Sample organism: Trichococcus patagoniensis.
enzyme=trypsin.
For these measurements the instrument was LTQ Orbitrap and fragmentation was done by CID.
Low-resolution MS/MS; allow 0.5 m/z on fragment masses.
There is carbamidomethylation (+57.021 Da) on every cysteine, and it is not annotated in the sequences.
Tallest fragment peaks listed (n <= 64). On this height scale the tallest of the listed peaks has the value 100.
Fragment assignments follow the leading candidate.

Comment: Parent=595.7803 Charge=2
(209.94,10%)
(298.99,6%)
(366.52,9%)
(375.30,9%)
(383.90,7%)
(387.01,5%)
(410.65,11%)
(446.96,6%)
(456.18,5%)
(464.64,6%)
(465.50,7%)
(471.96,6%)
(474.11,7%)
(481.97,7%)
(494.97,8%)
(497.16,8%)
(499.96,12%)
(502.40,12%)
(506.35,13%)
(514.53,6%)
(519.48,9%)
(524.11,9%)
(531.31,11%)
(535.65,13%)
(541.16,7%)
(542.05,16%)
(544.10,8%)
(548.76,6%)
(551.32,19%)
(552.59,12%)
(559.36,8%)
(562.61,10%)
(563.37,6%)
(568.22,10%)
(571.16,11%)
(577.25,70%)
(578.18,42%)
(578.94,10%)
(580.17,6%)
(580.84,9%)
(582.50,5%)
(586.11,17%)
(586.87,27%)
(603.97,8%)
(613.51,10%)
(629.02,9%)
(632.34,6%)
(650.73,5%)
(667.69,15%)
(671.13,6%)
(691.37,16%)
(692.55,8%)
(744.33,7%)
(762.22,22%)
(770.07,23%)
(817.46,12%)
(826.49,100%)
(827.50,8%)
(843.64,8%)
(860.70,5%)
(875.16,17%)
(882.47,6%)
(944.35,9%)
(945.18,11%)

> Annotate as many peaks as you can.
375.30 [y3 +EAR], 506.35 [y4 +M], 577.25 [y5 +A], 691.37 [y6 +N], 762.22 [y7 +A], 875.16 [y8 +L], 499.96 [b5], 945.18 [b9], 744.33 [y7-H2O], 481.97 [b5-H2O], 586.87 [precursor-H2O^2+], 692.55 [y6 iso1]

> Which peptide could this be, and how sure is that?
ADELANAMEAR
Confidence: 0.99

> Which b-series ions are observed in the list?
b5 and b9.

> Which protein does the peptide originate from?
Energy-coupling factor transporter transmembrane protein EcfT (ecfT, A0A2T5IHJ6), residues 216 to 226.